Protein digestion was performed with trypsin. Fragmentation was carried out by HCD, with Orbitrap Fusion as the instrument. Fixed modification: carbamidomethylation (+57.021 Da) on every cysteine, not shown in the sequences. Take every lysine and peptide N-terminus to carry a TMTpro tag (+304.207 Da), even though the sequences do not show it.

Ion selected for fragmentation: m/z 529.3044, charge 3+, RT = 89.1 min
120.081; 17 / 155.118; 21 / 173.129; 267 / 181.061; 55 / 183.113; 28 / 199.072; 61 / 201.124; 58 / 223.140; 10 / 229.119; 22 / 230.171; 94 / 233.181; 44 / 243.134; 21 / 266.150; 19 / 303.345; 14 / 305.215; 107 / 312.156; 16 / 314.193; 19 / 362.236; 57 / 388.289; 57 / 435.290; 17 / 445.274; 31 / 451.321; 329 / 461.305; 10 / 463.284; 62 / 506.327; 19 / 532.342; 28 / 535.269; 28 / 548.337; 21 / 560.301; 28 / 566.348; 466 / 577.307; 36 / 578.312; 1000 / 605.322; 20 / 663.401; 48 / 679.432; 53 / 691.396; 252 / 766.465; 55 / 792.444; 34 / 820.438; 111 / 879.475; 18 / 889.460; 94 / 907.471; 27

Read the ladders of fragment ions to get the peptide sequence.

The 3+ precursor at m/z 529.3044 corresponds to a neutral mass of 1584.891 Da.

y ions: C-terminus first, starting mass water plus a proton (19.018):
y1 451.321: +432.303 = K(+304.21)
y2 566.348: +115.027 = D
y3 679.432: +113.084 = L/I
y4 766.465: +87.033 = S
Subtracting the last y ion from MH+: 819.43 = a gap that this step does not resolve

b series, read from the N-terminus, beginning at a proton (1.007):
b1 362.236: +361.229 = G with the terminal +304.21
b2 463.284: +101.048 = T
b3 578.312: +115.028 = D
b4 691.396: +113.084 = L/I
b5 820.438: +129.042 = E
b6 907.471: +87.033 = S
From the last b ion up to MH+ less water: 660.42 = a gap that this step does not resolve

matched_peptide = GTDLESLDK; calculated_mass = 1584.886 Da. Telling L from I takes more than these masses.

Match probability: 99%
Peak annotations:
b3	578.312
y2	566.348
y1	451.321
internal SL-CO	173.129
b4	691.396
b5	820.438
tag ion	305.215
b6-H2O	889.460
b2	463.284
internal SL	201.124
b1	362.236
y4	766.465
y3	679.432
a4	663.401
a5	792.444
b2-H2O	445.274
internal SL-H2O	183.113
b3-H2O	560.301
b6	907.471
internal DL	229.119
y2-H2O	548.337
internal LE	243.134
a6	879.475
a2	435.290